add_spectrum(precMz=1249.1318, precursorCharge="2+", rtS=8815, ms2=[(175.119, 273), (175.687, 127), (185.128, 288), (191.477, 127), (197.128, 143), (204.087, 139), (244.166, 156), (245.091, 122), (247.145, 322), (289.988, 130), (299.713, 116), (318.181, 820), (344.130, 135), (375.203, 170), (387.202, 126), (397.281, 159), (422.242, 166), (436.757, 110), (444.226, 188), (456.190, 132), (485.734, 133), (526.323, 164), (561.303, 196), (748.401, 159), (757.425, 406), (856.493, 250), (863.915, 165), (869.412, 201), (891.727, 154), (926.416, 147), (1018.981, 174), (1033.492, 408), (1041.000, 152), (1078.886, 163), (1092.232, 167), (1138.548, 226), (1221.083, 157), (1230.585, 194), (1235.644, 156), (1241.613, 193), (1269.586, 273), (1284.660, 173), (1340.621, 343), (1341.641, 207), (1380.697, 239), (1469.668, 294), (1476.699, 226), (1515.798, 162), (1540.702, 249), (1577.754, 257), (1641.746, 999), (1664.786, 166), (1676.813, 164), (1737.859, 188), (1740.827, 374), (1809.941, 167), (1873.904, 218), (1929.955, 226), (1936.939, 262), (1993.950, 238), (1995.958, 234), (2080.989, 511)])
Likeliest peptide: VFAVSGPVVTAEAMSGSAM[Oxidation]YELVR[Label:13C(6)15N(4)]
Chance of being right: 85%
Next best: anything else 15%
Precursor error: +8.9 ppm; Cleavages seen: 15 of 23; Source protein: V-type proton ATPase catalytic subunit A isoform 2 (Vha68-2, Q27331); Location: 19-42; Taxon: Drosophila melanogaster; Measured neutral mass: 2496.249 Da
Fragment ions:
185.128 y1
197.128 int. PV
247.145 b2
318.181 b3
397.281 y3
526.323 y4
561.303 b6
757.425 b8
856.493 b9
1033.492 y9-H2O
1041.000 y20 2+
1138.548 y10
1269.586 y11
1340.621 y12
1469.668 y13
1476.699 y14-CH4SO
1540.702 y14
1577.754 y15-CH4SO
1641.746 y15
1676.813 y16-CH4SO
1740.827 y16
1929.955 y19-CH4SO
1936.939 y18
1993.950 y19
2080.989 y20

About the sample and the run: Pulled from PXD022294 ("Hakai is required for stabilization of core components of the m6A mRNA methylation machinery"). The analysed material came from Drosophila melanogaster. Sample details: strain: S2R+; material: cells; silac mix: Hakai knockdown (heavy) vs lacZ control knockdown (light), forward. The enzyme used for digestion was trypsin. Fragmentation by HCD; spectra measured on Q Exactive Plus.